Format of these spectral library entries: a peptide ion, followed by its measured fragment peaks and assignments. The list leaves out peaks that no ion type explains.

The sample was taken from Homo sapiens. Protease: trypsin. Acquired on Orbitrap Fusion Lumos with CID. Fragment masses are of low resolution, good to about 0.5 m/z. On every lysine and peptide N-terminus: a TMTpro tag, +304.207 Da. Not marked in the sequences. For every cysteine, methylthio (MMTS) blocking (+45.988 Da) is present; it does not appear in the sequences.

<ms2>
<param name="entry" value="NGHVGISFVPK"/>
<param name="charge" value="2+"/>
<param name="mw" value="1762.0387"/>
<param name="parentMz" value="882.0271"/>
<masses>419.25 451.27 476.33 548.37 549.38 585.35 613.41 614.32 647.41 684.44 695.40 712.42 713.24 769.34 794.56 854.51 873.24 951.56 969.52 994.58 1051.63 1052.55 1098.64 1116.62 1117.61 1150.73 1151.66 1187.70 1197.71 1198.77 1215.70 1216.67 1287.73 1344.82</masses>
<heights>3 6 2 100 8 2 13 2 10 4 1 20 2 10 4 7 19 2 3 2 21 3 6 11 1 6 2 6 3 3 81 16 3 4</heights>
<annotation>"b1" "y1" "b2" "y2" "y2 M+1" "a3" "b3" "b3 M+1" "y3" "a4" "b4-NH3" "b4" "b4 M+1" "b5" "y4" "a6" "prec-H2O++" "b7-H2O" "b7" "y6" "y7" "y7 M+1" "b8-H2O" "b8" "b8 M+1" "y8" "y8 M+1" "a9" "b9-H2O" "b9-NH3" "b9" "b9 M+1" "y9" "y10"</annotation>
</ms2>
Confidence: very strong

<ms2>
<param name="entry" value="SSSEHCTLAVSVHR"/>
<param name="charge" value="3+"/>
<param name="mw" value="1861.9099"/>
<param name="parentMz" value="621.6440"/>
<masses>411.27 416.85 491.44 498.35 499.36 541.95 584.99 597.29 615.73 634.09 668.40 683.48 695.34 781.45 782.33 882.52 883.46 1031.48 1032.60 1082.60</masses>
<heights>13 79 46 50 14 65 15 82 72 100 62 41 50 36 21 49 20 24 17 8</heights>
<annotation>"y3" "b5++" "b6++ or y13+++" "y4" "y4 M+1" "b7++" "y10++" "y5" "prec-H2O+++" "b9++" "y6" "b10++" "b4" "y7" "y7 M+1" "y8" "y8 M+1" "y9" "y9 M+1" "b7"</annotation>
</ms2>
Confidence: very strong

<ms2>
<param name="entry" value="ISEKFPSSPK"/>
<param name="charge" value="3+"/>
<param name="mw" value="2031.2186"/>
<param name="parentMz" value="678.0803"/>
<masses>418.41 451.38 533.89 548.41 607.49 690.42 699.62 722.39 743.04 791.70 808.00 819.54 820.55 966.52</masses>
<heights>14 30 22 31 100 12 18 16 29 12 44 54 18 20</heights>
<annotation>"b1" "y1" "b4++" "y2" "b5++" "b7-H2O++" "b7++" "y4" "b8++" "b9++" "y9++" "y5" "y5 M+1" "y6"</annotation>
</ms2>
Confidence: very strong

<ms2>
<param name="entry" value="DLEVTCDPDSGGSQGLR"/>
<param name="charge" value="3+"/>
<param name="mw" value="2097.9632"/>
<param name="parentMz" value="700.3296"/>
<masses>345.19 381.25 473.17 487.16 617.39 618.47 657.33 660.93 662.33 663.50 669.66 674.36 713.66 761.46 770.61 814.10 862.51 973.48 974.49 1011.49 1012.40 1088.56 1089.48 1126.52 1127.63</masses>
<heights>34 18 13 44 36 16 19 12 41 19 14 26 25 100 26 18 35 67 41 32 13 24 12 75 51</heights>
<annotation>"y3" "y8++" "y4" "y10++" "y6" "y6 M+1" "y7-NH3" "b9-H2O++ or y13-H2O++" "b3" "b3 M+1" "y13++ or b9++" "y7" "b10++" "b4 or y8" "b12++" "b13++" "b5" "y10" "y10 M+1" "b6" "b6 M+1" "y11" "y11 M+1" "b7" "b7 M+1"</annotation>
</ms2>
Confidence: very strong

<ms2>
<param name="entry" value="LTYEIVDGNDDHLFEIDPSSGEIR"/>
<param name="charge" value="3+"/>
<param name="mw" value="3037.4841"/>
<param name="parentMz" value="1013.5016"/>
<masses>418.28 727.35 745.46 746.38 808.01 811.44 839.11 860.40 861.51 895.65 924.55 951.25 969.21 973.50 974.58 995.59 1023.59 1033.39 1102.52 1103.57 1138.68 1139.60 1147.83 1249.57 1250.64 1362.66 1363.62 1376.46 1424.56 1425.74 1539.70 1540.78</masses>
<heights>5 4 100 33 5 9 26 13 6 24 6 19 21 9 6 7 5 10 11 7 34 18 100 21 14 10 8 8 9 6 10 8</heights>
<annotation>"b1" "y7-H2O" "y7" "y7 M+1" "y14++" "b4" "b12++" "y8" "y8 M+1" "b13++" "b5" "y17++" "b14++" "y9" "y9 M+1" "a6" "b6" "b15++" "y10" "y10 M+1" "b7" "b7 M+1" "b17++" "y11" "y11 M+1" "y12" "y12 M+1" "b22++" "b10" "b10 M+1" "b11" "b11 M+1"</annotation>
</ms2>
Confidence: very strong

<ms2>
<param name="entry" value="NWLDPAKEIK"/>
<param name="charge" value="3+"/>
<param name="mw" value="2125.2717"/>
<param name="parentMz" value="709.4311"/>
<masses>419.16 451.31 452.23 605.25 647.47 700.33 761.55 782.05 833.47 834.42 983.54</masses>
<heights>3 12 4 3 100 8 3 8 50 11 28</heights>
<annotation>"b1" "y1" "y1 M+1" "b2" "y6++" "b3-H2O" "y8++" "b8++" "b4" "b4 M+1" "b6-H2O"</annotation>
</ms2>
Confidence: very strong